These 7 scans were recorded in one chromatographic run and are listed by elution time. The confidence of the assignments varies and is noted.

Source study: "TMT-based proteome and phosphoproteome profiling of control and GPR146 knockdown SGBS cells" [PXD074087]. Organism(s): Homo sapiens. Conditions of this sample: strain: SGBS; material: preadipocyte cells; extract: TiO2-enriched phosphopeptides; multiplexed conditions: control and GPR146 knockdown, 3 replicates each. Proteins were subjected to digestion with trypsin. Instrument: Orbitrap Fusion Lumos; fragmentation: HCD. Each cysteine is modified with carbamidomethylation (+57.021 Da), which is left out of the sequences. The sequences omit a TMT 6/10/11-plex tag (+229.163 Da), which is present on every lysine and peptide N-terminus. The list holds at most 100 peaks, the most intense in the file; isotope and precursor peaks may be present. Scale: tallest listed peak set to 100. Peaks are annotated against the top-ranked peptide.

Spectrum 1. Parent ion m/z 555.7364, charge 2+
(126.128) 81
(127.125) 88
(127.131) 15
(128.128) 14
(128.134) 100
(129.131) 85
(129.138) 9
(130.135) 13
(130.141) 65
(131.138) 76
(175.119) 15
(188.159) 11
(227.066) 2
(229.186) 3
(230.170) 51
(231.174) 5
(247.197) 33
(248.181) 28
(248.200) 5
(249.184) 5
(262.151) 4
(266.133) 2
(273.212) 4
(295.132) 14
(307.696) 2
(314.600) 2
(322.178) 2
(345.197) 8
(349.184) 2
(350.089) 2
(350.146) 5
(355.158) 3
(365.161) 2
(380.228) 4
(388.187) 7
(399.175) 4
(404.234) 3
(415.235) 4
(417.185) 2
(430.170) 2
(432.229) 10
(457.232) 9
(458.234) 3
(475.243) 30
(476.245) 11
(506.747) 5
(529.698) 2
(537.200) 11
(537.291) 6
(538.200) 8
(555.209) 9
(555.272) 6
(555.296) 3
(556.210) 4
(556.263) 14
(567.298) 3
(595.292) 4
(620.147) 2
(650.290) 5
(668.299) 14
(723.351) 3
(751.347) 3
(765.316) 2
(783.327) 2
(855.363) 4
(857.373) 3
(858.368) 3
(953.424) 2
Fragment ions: y1 +R = 175.119 | y2 +S = 262.151 | y3 +S = 349.184 | b1 +D = 345.197 | b2 +S = 432.229 | b3 +Y = 595.292 | y6-98 = 668.299 | b5-98 = 751.347 | a2 = 404.234 | a3 = 567.298 | precursor-98(2+) = 506.747 | whole tag = 230.170 | tag reporter = 126.128 | tag reporter = 127.125 | tag reporter = 127.131 | tag reporter = 128.128 | tag reporter = 128.134 | tag reporter = 129.131 | tag reporter = 129.138 | tag reporter = 130.135 | tag reporter = 130.141 | tag reporter = 131.138 | whole tag isotope = 231.174
Sequence: DSYS[Phospho]SSR
Estimated confidence: 75%
Competing matches: DSYSS[Phospho]SR, probability 20%
Neutral mass: 1109.458 Da

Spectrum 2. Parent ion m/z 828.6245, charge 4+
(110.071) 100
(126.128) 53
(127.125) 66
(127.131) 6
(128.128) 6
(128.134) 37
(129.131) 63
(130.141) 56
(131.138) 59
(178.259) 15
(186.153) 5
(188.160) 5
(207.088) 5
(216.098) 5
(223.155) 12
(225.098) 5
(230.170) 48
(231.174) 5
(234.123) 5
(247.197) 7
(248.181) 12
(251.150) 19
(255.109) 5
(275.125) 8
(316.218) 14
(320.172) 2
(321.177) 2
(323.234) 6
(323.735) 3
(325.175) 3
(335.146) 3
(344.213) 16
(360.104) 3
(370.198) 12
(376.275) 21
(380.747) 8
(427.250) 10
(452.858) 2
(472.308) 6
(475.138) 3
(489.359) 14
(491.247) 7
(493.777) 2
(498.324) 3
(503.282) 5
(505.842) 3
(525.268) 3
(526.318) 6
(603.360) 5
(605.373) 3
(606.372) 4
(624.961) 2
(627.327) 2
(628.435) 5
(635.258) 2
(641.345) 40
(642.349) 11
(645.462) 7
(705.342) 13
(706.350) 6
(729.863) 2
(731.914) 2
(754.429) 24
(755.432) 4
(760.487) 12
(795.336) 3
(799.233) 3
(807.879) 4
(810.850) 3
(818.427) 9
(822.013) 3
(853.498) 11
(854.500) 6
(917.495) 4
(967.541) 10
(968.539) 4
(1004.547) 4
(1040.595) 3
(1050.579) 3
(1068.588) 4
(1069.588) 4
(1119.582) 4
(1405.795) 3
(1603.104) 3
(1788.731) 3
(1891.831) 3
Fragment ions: y1 +K = 376.275 | y2 +L = 489.359 | y3 +R = 645.462 | y3(2+) = 323.234 | y4 +D = 760.487 | y4(2+) = 380.747 | y6 +ED = 1004.547 | y7 +D = 1119.582 | b1 +N = 344.213 | b2 +M[Oxidation] = 491.247 | b4 +VD = 705.342 | b5 +L = 818.427 | b6 +V = 917.495 | y3-17 = 628.435 | y6-18(2+) = 493.777 | y12-98(2+) = 807.879 | b2-64 = 427.250 | b3-64 = 526.318 | b4-64 = 641.345 | b5-64 = 754.429 | b6-64 = 853.498 | b7-64 = 967.541 | a1 = 316.218 | internal HL-28 = 223.155 | internal HL = 251.150 | internal HH = 275.125 | internal DDE = 360.104 | internal HHLH = 525.268 | imm H = 110.071 | whole tag = 230.170 | tag reporter = 126.128 | tag reporter = 127.125 | tag reporter = 127.131 | tag reporter = 128.128 | tag reporter = 128.134 | tag reporter = 129.131 | tag reporter = 130.141 | tag reporter = 131.138 | whole tag isotope = 231.174 | y3(2+) isotope = 323.735 | b4-64 isotope = 642.349 | b4 isotope = 706.350 | b5-64 isotope = 755.432 | b6-64 isotope = 854.500 | b7-64 isotope = 968.539
Sequence: NM[Oxidation]VDLVNT[Phospho]HHLHS[Phospho]SSDDEDDRLK
Estimated confidence: 40%
Competing matches: NM[Oxidation]VDLVNT[Phospho]HHLHSS[Phospho]SDDEDDRLK, probability 25%; NM[Oxidation]VDLVNT[Phospho]HHLHSSS[Phospho]DDEDDRLK, probability 20%; NM[Oxidation]VDLVNTHHLHS[Phospho]S[Phospho]SDDEDDRLK, probability 5%
Neutral mass: 3310.469 Da

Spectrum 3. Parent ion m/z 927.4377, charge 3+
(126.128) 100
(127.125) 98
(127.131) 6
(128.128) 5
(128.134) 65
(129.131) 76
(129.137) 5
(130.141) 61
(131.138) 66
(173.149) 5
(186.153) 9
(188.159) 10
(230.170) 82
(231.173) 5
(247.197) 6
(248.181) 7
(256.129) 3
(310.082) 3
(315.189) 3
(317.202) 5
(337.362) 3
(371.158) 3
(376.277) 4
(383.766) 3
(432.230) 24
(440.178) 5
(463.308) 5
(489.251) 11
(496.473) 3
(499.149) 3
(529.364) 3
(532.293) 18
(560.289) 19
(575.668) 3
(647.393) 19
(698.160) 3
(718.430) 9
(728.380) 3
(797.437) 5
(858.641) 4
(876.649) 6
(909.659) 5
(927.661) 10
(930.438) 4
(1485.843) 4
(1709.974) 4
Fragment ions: y1 +K = 376.277 | y2 +S = 463.308 | y4 +PS = 647.393 | y5 +A = 718.430 | b1 +S = 317.202 | b2 +D = 432.230 | b3 +G = 489.251 | b4 +A = 560.289 | b6 +PA = 728.380 | b8 +SD = 930.438 | a4 = 532.293 | internal PAS = 256.129 | internal PASD = 371.158 | whole tag = 230.170 | tag reporter = 126.128 | tag reporter = 127.125 | tag reporter = 127.131 | tag reporter = 128.128 | tag reporter = 128.134 | tag reporter = 129.131 | tag reporter = 129.137 | tag reporter = 130.141 | tag reporter = 131.138 | whole tag isotope = 231.173
Sequence: SDGAPASDSKPGS[Phospho]S[Phospho]EAAPSSK
Estimated confidence: 40%
Competing matches: SDGAPASDS[Phospho]KPGSS[Phospho]EAAPSSK, probability 30%; SDGAPASDS[Phospho]KPGS[Phospho]SEAAPSSK, probability 25%
Neutral mass: 2779.291 Da

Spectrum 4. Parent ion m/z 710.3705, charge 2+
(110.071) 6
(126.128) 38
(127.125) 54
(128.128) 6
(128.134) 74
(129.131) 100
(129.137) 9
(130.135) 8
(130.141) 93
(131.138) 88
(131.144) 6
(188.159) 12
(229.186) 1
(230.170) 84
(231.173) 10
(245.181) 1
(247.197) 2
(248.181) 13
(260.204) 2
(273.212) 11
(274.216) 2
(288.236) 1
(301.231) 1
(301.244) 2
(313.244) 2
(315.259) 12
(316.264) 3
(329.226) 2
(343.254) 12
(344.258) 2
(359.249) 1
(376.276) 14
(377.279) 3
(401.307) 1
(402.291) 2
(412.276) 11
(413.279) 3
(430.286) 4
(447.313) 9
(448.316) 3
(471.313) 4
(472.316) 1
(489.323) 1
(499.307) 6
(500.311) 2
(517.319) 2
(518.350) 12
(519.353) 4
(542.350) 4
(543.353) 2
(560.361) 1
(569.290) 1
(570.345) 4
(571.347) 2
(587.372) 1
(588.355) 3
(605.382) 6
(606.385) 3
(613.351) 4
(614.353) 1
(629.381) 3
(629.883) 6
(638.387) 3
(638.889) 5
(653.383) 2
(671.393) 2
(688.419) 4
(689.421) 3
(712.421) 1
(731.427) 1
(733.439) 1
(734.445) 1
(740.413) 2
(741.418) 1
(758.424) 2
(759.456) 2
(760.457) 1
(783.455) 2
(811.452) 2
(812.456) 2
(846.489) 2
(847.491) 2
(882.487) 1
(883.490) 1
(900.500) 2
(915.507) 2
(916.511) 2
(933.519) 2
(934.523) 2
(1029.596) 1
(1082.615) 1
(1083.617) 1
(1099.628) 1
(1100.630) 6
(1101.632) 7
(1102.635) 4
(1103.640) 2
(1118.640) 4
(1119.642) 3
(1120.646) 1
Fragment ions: y1 +K = 376.276 | y2 +A = 447.313 | y3 +A = 518.350 | b1 +L = 343.254 | b2 +S = 430.286 | b3 +S = 517.319 | b4 +A = 588.355 | y1-17 = 359.249 | y4-98 = 587.372 | b2-18 = 412.276 | b3-18 = 499.307 | b4-18 = 570.345 | b5-64 = 671.393 | a1 = 315.259 | a2 = 402.291 | a3 = 489.323 | a4 = 560.361 | whole tag = 230.170 | tag reporter = 126.128 | tag reporter = 127.125 | tag reporter = 128.128 | tag reporter = 128.134 | tag reporter = 129.131 | tag reporter = 129.137 | tag reporter = 130.135 | tag reporter = 130.141 | tag reporter = 131.138 | tag reporter = 131.144 | whole tag isotope = 231.173 | a1 isotope = 316.264 | b1 isotope = 344.258 | y1 isotope = 377.279 | b2-18 isotope = 413.279 | y2 isotope = 448.316 | b3-18 isotope = 500.311 | y3 isotope = 519.353 | b4-18 isotope = 571.347
Sequence: LSSAM[Oxidation]S[Phospho]AAK
Estimated confidence: 60%
Competing matches: LSS[Phospho]AM[Oxidation]SAAK, probability 30%; LS[Phospho]SAM[Oxidation]SAAK, probability 5%
Neutral mass: 1418.726 Da

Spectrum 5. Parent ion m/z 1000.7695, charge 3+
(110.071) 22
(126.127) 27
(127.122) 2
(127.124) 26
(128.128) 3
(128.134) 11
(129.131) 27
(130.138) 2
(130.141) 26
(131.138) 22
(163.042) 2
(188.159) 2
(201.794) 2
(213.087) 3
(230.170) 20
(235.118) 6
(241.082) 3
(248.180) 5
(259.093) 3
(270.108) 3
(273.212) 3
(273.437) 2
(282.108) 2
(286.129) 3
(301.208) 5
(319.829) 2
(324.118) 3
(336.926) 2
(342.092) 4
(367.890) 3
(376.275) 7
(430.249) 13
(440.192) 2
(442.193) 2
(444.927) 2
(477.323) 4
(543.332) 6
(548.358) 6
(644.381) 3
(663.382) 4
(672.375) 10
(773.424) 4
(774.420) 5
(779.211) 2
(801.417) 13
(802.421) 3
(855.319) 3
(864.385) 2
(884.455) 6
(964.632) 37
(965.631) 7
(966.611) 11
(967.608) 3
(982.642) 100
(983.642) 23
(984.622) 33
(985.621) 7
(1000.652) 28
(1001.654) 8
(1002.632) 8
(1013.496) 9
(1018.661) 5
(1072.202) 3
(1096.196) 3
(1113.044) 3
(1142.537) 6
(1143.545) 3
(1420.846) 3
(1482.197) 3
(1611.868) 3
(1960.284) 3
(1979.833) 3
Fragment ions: y1 +K = 376.275 | y2 +T = 477.323 | y3 +A = 548.358 | y4 +D = 663.382 | b1 +A = 301.208 | b2 +E = 430.249 | b3 +L = 543.332 | b4 +E = 672.375 | b5 +E = 801.417 | y5-18 = 774.420 | b6-64 = 884.455 | b7-64 = 1013.496 | b8-64 = 1142.537 | a1 = 273.212 | a4 = 644.381 | a5 = 773.424 | imm H = 110.071 | whole tag = 230.170 | tag reporter = 126.127 | tag reporter = 127.122 | tag reporter = 127.124 | tag reporter = 128.128 | tag reporter = 128.134 | tag reporter = 129.131 | tag reporter = 130.138 | tag reporter = 130.141 | tag reporter = 131.138 | b5 isotope = 802.421 | b8-64 isotope = 1143.545
Sequence: AELEEM[Oxidation]EEVHPS[Phospho]DEEEEDATK
Estimated confidence: 90%
Competing matches: none in contention
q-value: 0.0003
Neutral mass: 2999.287 Da

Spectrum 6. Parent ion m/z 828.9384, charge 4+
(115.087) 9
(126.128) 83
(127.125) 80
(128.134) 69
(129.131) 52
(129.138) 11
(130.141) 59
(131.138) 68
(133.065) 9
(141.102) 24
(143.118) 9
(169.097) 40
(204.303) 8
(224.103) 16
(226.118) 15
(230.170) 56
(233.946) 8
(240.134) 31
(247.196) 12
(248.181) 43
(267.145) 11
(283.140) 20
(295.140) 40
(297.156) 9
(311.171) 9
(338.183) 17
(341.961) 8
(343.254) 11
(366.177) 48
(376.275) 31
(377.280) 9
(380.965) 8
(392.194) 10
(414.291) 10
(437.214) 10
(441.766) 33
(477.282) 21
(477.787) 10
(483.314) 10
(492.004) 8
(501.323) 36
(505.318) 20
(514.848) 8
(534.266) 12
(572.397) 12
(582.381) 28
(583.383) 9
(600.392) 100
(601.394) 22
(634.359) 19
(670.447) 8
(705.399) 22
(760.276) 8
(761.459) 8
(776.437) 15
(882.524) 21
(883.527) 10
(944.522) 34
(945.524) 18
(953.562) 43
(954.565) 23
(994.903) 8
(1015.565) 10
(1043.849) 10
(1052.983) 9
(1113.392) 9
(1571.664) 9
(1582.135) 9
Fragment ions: y1 +K = 376.275 | y2 +E = 505.318 | y3 +E = 634.359 | y4 +A = 705.399 | y5 +A = 776.437 | y7 +PA = 944.522 | y8 +A = 1015.565 | b1 +L = 343.254 | b2 +A = 414.291 | b3 +S = 501.323 | b4 +V = 600.392 | b8 = 882.524 | b9 +A = 953.562 | b3-18 = 483.314 | b4-18 = 582.381 | a4 = 572.397 | internal PAG = 226.118 | internal AAP = 240.134 | internal PAGG = 283.140 | internal AAPG = 297.156 | internal AAPA = 311.171 | whole tag = 230.170 | tag reporter = 126.128 | tag reporter = 127.125 | tag reporter = 128.134 | tag reporter = 129.131 | tag reporter = 129.138 | tag reporter = 130.141 | tag reporter = 131.138 | y1 isotope = 377.280 | b4-18 isotope = 583.383 | b4 isotope = 601.394 | b8 isotope = 883.527 | y7 isotope = 945.524 | b9 isotope = 954.565
Sequence: LASVPAGGAVAVS[Phospho]AAPGSAAPAAGSAPAAAEEK
Estimated confidence: 40%
Competing matches: LASVPAGGAVAVSAAPGS[Phospho]AAPAAGSAPAAAEEK, probability 25%; LASVPAGGAVAVSAAPGSAAPAAGS[Phospho]APAAAEEK, probability 25%
Neutral mass: 3311.724 Da

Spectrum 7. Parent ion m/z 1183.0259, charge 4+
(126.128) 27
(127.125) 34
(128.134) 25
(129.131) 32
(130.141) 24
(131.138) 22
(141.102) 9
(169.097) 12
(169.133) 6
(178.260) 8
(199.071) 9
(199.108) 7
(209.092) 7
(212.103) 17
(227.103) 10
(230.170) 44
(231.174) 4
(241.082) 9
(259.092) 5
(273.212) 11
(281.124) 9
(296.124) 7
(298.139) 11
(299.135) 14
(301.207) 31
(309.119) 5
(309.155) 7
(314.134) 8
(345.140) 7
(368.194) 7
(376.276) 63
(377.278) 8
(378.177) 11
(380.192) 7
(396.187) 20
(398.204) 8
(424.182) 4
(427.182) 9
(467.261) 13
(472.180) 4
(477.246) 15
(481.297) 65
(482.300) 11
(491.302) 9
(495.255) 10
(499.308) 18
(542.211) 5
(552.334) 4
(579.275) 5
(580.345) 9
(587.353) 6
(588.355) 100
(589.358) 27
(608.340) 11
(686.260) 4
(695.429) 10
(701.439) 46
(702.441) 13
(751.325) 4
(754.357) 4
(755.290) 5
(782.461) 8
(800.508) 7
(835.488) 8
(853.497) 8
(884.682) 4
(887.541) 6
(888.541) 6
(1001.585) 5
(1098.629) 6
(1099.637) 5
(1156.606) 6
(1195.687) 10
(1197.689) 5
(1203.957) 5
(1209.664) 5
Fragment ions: y1 +K = 376.276 | y2 +D = 491.302 | y3 +P = 588.355 | y4 +L = 701.439 | y5 +V = 800.508 | y6 +S = 887.541 | y7 +N = 1001.585 | y8 +P = 1098.629 | y9 +P = 1195.687 | b1 +A = 301.207 | b3 +PT = 499.308 | b5 +PV = 695.429 | b6 +S = 782.461 | b7 +A = 853.497 | b10 +SSE = 1156.606 | b3-18 = 481.297 | b7-18 = 835.488 | a1 = 273.212 | internal PA-28 = 141.102 | internal PA = 169.097 | internal PT = 199.108 | internal PE-18 = 209.092 | internal PN = 212.103 | internal PE = 227.103 | internal EE-18 = 241.082 | internal EE = 259.092 | internal PNS-18 = 281.124 | internal PES-18 = 296.124 | internal PAE = 298.139 | internal PNS = 299.135 | internal PPN = 309.155 | internal PES = 314.134 | internal ESQ = 345.140 | internal PPNS = 396.187 | internal PNSV = 398.204 | internal PAEE = 427.182 | internal PPNSV = 495.255 | internal PAEED = 542.211 | internal PPNSVL = 608.340 | internal PESQED = 686.260 | whole tag = 230.170 | tag reporter = 126.128 | tag reporter = 127.125 | tag reporter = 128.134 | tag reporter = 129.131 | tag reporter = 130.141 | tag reporter = 131.138 | whole tag isotope = 231.174 | y1 isotope = 377.278 | b3-18 isotope = 482.300 | y3 isotope = 589.358 | y4 isotope = 702.441 | y6 isotope = 888.541 | y8 isotope = 1099.637
Sequence: APTPVSASSEVS[Phospho]PESQEDSET[Phospho]PAEEDSGSEQPPNSVLPDK
Estimated confidence: 25%
Competing matches: APTPVSASSEVS[Phospho]PES[Phospho]QEDSETPAEEDSGSEQPPNSVLPDK, probability 10%; APTPVSASSEVS[Phospho]PESQEDS[Phospho]ETPAEEDSGSEQPPNSVLPDK, probability 10%; APTPVSASSEVS[Phospho]PESQEDSETPAEEDS[Phospho]GSEQPPNSVLPDK, probability 10%
Neutral mass: 4728.074 Da